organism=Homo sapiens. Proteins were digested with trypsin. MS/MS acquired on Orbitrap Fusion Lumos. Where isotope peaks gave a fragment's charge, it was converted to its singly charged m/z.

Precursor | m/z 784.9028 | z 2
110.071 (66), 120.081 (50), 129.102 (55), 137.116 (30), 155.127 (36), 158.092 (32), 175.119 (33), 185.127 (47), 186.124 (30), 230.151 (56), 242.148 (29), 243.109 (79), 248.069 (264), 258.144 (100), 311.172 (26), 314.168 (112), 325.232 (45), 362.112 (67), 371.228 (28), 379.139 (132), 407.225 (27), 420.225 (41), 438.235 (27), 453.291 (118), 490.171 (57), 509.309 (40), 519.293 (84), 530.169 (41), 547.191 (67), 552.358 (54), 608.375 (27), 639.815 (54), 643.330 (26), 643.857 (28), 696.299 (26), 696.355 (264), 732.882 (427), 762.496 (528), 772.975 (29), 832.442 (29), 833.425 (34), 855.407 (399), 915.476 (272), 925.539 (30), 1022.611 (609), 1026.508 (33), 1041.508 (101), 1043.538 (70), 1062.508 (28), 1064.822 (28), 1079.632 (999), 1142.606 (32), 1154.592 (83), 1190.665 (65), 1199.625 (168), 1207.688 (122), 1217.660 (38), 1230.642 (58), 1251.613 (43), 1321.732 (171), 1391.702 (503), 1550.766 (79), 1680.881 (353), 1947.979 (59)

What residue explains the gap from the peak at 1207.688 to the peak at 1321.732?
The separation is 114.044, consistent with asparagine (N) at residue mass 114.043.

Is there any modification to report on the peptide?
Reportable modification: yes; carbamidomethylation on C2 and a heavy SILAC label on K14.

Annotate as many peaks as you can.
y1-H2O+: 137.116
y1+: 155.127
NQ internal: 243.109
b2+: 248.069
y3+: 325.232
b3+: 362.112
y4+: 453.291
b4+: 490.171
PLVQA internal: 509.309
b5-NH3+: 530.169
b5+: 547.191
y5+: 552.358
PLVQAV internal: 608.375
y7+: 762.496
y9+: 1022.611
y10+: 1079.632
y11-NH3+: 1190.665
y11+: 1207.688
y12+: 1321.732

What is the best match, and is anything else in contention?
#1 SC[Carbamidomethyl]NQGPYPLVQAVK[Label:13C(6)15N(2)], 99%

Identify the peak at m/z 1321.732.
m/z 1321.732: y12+, the last 12 residues (NQGPYPLVQAVK), charge 1+.